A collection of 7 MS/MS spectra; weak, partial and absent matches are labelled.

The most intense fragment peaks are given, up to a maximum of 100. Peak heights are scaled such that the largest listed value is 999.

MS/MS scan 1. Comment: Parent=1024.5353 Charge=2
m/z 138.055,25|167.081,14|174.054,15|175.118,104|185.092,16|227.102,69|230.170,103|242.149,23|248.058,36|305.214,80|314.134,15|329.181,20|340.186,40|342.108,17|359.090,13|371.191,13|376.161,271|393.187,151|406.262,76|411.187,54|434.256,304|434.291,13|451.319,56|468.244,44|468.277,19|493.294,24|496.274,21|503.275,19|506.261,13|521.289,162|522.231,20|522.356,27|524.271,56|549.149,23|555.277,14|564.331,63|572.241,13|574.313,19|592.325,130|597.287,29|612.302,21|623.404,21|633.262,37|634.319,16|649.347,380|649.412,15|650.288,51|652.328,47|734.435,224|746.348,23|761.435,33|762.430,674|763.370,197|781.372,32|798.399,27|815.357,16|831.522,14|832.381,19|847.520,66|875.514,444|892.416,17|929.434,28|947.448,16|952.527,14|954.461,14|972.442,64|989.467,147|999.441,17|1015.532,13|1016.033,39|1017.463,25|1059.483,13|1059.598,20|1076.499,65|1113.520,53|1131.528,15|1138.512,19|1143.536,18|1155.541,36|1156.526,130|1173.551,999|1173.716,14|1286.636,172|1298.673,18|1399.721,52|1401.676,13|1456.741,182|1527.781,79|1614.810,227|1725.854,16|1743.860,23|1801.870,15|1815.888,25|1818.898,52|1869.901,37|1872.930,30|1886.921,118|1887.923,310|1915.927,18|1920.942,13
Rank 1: (tmtpro)-ESAGLIPSPELQEW(diox)R
ID confidence: 0.90
Runners-up: nothing close
Bonds covered: 14 of 14; Protein match: 55 kDa erythrocyte membrane protein (Mpp1, P70290); Position in protein: 213-227; Residues the ladder does not order: none
Peaks accounted for:
167.08  int PS-H2O
175.12  y1
185.09  int PS
227.10  int PE
242.15  int LQ
305.21  tag ion
314.13  int SPE
329.18  int SAGL
340.19  int PEL
371.19  int ELQ
376.16  y2-NH3
393.19  y2
406.26  a1
411.19  int PSPE
434.26  b1
468.24  int PELQ
493.29  a2
503.28  b2-H2O
521.29  b2
522.23  y3
524.27  int PSPEL
564.33  a3
574.31  b3-H2O
592.33  b3
597.29  int PELQE
633.26  y4-NH3
649.35  b4
650.29  y4
652.33  int PSPELQ
734.44  a5
746.35  y5-NH3
762.43  b5
763.37  y5
815.36  int PELQEW(diox)
847.52  a6
875.51  b6
892.42  y6
972.44  y7-NH3
989.47  y7
1015.53  parent-H2O++
1059.60  b8
1076.50  y8
1155.54  y9-H2O
1156.53  y9-NH3
1173.55  y9
1286.64  y10
1399.72  y11
1456.74  y12
1527.78  y13
1614.81  y14

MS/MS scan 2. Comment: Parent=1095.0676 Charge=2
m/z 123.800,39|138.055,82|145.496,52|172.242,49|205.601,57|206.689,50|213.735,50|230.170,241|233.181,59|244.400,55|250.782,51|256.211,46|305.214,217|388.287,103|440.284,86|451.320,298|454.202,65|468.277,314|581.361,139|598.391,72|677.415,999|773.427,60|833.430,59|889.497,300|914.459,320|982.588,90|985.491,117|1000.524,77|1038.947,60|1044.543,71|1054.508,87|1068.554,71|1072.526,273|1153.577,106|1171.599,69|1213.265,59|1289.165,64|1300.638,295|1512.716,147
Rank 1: (tmtpro)-YLW(diox)DASVEPDPEK(tmtpro)
ID confidence: 0.90
Runners-up: nothing close
Bonds covered: 9 of 12; Protein match: NADH dehydrogenase [ubiquinone] 1 beta subcomplex subunit 7 (Ndufb7, Q9CR61); Position in protein: 9-21; Residues the ladder does not order: W3-D4, P9-D10, P11-E12
Peaks accounted for:
305.21  tag ion
440.28  a1
451.32  y1
468.28  b1
581.36  b2
677.42  y3
889.50  y5
914.46  b4
985.49  b5
1000.52  y6-H2O
1054.51  b6-H2O
1072.53  b6
1153.58  b7-H2O
1171.60  b7
1300.64  b8
1512.72  b10

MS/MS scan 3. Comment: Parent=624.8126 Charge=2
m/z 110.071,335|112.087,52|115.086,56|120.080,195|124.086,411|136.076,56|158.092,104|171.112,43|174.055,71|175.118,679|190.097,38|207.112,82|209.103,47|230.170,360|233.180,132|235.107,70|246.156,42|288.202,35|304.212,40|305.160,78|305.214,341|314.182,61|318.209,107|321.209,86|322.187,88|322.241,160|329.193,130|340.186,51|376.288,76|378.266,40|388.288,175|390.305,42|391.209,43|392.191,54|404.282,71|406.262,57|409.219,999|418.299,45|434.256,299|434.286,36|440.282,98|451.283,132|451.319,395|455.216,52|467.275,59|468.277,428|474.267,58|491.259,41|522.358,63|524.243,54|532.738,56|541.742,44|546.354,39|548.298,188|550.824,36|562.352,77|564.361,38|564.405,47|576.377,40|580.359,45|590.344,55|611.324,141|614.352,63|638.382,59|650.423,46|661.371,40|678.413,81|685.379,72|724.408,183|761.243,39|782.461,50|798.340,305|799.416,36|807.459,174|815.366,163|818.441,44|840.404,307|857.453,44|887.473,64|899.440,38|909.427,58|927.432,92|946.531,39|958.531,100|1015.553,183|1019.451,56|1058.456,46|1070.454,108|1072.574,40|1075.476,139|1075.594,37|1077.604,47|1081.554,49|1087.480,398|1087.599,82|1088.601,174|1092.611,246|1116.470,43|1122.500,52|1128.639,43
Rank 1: (tmtpro)-EW(kyn)TDSFR
ID confidence: 0.90
Runners-up: nothing close
Bonds covered: 5 of 6; Protein match: Serine/threonine-protein kinase TAO3 (Taok3, Q8BYC6); Position in protein: 245-251; Residues the ladder does not order: W2-T3
Peaks accounted for:
112.09  immonium R-NH3
120.08  immonium F
158.09  y1-NH3
175.12  y1
305.16  y2-NH3
305.21  tag ion
322.19  y2
391.21  y3-H2O
392.19  y3-NH3
406.26  a1
409.22  y3
434.26  b1
524.24  y4
798.34  y6-NH3
815.37  y6
840.40  b4
899.44  a5
909.43  b5-H2O
927.43  b5

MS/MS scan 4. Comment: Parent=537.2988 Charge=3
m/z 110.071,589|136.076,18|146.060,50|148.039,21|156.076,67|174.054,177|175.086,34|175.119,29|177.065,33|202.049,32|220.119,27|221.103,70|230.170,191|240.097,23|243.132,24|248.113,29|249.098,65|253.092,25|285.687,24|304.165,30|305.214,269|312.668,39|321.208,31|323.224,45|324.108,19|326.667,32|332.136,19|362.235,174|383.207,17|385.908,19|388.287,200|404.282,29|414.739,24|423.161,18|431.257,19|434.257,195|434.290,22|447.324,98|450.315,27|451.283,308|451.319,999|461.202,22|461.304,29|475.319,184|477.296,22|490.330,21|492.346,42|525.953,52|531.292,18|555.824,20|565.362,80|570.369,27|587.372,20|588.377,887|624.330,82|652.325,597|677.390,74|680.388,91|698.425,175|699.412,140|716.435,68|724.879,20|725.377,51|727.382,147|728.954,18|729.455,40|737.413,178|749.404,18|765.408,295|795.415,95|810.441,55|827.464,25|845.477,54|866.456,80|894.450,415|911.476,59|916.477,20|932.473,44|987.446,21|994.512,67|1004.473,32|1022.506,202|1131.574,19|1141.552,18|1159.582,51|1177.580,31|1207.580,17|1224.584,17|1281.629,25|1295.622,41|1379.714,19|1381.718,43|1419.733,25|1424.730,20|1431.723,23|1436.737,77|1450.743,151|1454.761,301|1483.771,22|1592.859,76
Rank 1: (tmtpro)-EW(diox)LEQHK(tmtpro)
ID confidence: 0.90
Runners-up: nothing close
Bonds covered: 6 of 6; Protein match: ADP-ribose glycohydrolase MACROD1 (Macrod1, Q922B1); Position in protein: 287-293; Residues the ladder does not order: none
Peaks accounted for:
110.07  immonium H
243.13  int LE
305.21  tag ion
434.26  b1
434.29  y1-NH3
451.32  y1
461.20  int W(diox)LE
531.29  parent-H2O+++
570.37  y2-H2O
588.38  y2
624.33  a2
652.33  b2
698.43  y3-H2O
699.41  y3-NH3
716.44  y3
737.41  a3
765.41  b3
827.46  y4-H2O
845.48  y4
866.46  a4
894.45  b4
994.51  a5
1022.51  b5
1141.55  b6-H2O

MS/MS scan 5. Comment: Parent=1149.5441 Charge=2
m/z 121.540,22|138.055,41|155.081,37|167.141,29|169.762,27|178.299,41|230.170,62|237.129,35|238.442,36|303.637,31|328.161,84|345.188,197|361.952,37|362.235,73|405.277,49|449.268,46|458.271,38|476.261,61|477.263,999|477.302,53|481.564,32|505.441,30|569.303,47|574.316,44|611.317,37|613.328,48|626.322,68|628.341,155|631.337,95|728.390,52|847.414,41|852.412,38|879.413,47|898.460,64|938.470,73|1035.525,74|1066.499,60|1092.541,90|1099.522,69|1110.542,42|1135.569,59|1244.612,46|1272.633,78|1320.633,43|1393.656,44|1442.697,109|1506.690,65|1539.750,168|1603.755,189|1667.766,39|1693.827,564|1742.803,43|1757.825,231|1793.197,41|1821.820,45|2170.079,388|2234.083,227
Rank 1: (tmtpro)-GDPGPP(ox)GPM(ox)GP(ox)P(ox)GGMP(ox)GLP(ox)GR
ID confidence: 0.40
Runners-up: (tmtpro)-GDPGPP(ox)GP(ox)M(ox)GPP(ox)GGMP(ox)GLP(ox)GR (0.15); (tmtpro)-GDPGPP(ox)GP(ox)MGPP(ox)GGM(ox)P(ox)GLP(ox)GR (0.10)
Peaks accounted for (best match):
328.16  y3-NH3
345.19  y3
362.24  b1
449.27  a2
458.27  y4
477.26  b2
574.32  b3
611.32  y6-NH3
613.33  b4-H2O
628.34  y6
631.34  b4
728.39  b5
898.46  b7
1099.52  y11
1135.57  b10-CH4SO
1393.66  y15-CH4SO
1603.76  y17-CH4SO
1667.77  y17
1757.83  y19-CH4SO
1821.82  y19

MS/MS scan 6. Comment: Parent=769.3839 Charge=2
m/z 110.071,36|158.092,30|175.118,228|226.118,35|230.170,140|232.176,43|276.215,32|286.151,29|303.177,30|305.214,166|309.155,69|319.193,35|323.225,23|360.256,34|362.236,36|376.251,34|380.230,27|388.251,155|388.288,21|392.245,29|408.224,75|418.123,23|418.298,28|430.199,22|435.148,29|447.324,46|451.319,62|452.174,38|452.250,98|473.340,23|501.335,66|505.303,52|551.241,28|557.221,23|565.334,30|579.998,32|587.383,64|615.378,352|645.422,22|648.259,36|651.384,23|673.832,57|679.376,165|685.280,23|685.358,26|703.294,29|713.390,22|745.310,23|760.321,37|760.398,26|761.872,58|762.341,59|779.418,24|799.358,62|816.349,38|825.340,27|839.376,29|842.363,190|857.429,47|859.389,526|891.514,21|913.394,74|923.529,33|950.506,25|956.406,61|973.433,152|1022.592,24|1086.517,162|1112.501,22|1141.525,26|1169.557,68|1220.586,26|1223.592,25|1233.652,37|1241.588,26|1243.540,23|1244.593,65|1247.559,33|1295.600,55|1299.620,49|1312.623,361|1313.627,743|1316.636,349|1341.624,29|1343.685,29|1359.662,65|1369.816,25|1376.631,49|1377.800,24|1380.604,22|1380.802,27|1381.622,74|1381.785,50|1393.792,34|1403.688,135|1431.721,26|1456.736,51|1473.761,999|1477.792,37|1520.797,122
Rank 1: [+304.2071]-M[+15.9949]LNPPNVC[+45.9877]QR
ID confidence: 0.90
Runners-up: nothing close
Protein match: Antileukoproteinase (Slpi, P97430); Position in protein: 99-108
Peaks accounted for:
158.09  y1-NH3
175.12  y1
286.15  y2-NH3
303.18  y2
305.21  tag ion
309.16  int NPP
408.22  int PPNV
430.20  y7++
435.15  y3-NH3
452.17  y3
452.25  b1
501.34  b2-CH4SO
551.24  y4
557.22  int PPNVC[+45.9877]
565.33  b2
615.38  b3-CH4SO
648.26  y5-NH3
651.38  a3
679.38  b3
685.28  int PPNVC[+45.9877]Q
745.31  y6-NH3
762.34  y6
842.36  y7-NH3
859.39  y7
923.53  b6-CH4SO
956.41  y8-NH3
973.43  y8
1022.59  b7-CH4SO
1086.52  y9

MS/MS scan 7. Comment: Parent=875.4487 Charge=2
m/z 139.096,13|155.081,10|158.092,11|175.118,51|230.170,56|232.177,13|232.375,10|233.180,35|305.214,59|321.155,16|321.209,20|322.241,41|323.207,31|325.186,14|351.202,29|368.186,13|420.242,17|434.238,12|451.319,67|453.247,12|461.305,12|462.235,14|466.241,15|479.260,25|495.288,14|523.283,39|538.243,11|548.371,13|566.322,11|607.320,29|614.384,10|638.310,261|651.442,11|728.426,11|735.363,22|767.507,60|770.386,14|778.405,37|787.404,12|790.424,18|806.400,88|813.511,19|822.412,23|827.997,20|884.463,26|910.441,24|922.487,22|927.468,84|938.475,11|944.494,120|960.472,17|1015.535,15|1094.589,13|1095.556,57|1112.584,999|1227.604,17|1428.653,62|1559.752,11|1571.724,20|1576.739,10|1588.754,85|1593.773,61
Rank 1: (tmtpro)-W(diox)DPAPGPVQQYR
ID confidence: 0.90
Runners-up: nothing close
Bonds covered: 7 of 11; Protein match: Collagen alpha-1(XII) chain (Col12a1, Q60847); Position in protein: 1956-1967; Residues the ladder does not order: P5-G6, P7-Q9, Q10-Y11
Peaks accounted for:
155.08  int PG
158.09  y1-NH3
175.12  y1
305.21  tag ion
321.16  y2-NH3
325.19  int PVQ
351.20  int PGPV
453.25  int PVQQ
466.24  y3
479.26  int PGPVQ
495.29  a1
523.28  b1
607.32  int PGPVQQ
638.31  b2
735.36  b3
778.41  a4
790.42  y6
806.40  b4
927.47  y8-NH3
944.49  y8
960.47  b6
1015.54  y9
1095.56  y10-NH3
1112.58  y10
1227.60  y11

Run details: Sample from Mus musculus. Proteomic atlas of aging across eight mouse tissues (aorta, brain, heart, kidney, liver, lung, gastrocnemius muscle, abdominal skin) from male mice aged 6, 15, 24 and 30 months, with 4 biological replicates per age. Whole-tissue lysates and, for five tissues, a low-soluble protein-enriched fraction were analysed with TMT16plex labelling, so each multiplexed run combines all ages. Digestion enzyme: trypsin. Spectrometer: Orbitrap Fusion Lumos.